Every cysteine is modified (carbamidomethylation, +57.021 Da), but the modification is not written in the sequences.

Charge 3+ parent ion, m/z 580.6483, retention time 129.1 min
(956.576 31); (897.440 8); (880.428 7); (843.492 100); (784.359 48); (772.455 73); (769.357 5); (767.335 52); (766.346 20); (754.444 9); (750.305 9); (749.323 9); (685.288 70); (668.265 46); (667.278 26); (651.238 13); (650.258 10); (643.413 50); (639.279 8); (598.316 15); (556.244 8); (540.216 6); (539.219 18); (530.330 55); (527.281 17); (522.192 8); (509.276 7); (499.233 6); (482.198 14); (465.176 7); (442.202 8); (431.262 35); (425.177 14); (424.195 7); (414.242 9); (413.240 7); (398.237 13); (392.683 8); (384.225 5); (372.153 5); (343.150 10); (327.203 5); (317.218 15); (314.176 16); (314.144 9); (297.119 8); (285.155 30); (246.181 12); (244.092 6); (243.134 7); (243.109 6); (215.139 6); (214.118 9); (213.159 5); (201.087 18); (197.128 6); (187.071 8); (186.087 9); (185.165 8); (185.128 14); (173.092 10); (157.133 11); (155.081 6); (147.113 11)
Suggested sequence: QANQGGEVLAEIVNAVK
Chance of being right: 99%
Modified residues: none | Molecular formula: C74H126N22O26 | Calculated monoisotopic mass: 1738.9214 Da | Share of listed intensity explained: 84% | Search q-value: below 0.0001 | From protein: Mcp protein (mcp, Q6MPC5) | Taxon: Bdellovibrio bacteriovorus | Neutral mass: 1738.923 Da | Stretches of unproven order: Q1-N3
Peaks accounted for: 843.492 y8; 772.455 y7; 685.288 b7; 530.330 y5; 767.335 b8-17; 643.413 y6; 784.359 b8; 668.265 b7-17; 431.262 y4; 956.576 y9; 285.155 int VNA; 667.278 b7-18; 766.346 b8-18; 201.087 int AE; 539.219 b6-17; 317.218 y3; 482.198 b5-17; 185.128 int LA; 425.177 b4-17; 398.237 int IVNA; 246.181 y2; 147.113 y1; 157.133 int LA-28; 173.092 int AE-28; 186.087 int AN; 214.118 int VN; 754.444 y7-18; 314.144 b3; 556.244 b6; 185.165 int VL-28; 897.440 b9; 187.071 int GE; 442.202 b4; 297.119 b3-17; 413.240 y8-18(2+); 243.134 int EI; 424.195 b4-18; 244.092 int GGE; 215.139 int EI-28; 243.109 int NQ; 213.159 int VL; 384.225 int VNAV; 327.203 int IVN; 372.153 int QGGE

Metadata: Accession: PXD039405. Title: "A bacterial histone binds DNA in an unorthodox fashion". Sample details: organism: Bdellovibrio bacteriovorus; material: cells; extract: whole cell extract; method: Q Exactive, HCD, 120 min gradient. Protease for the digest: trypsin. Note that fragmentation was by HCD.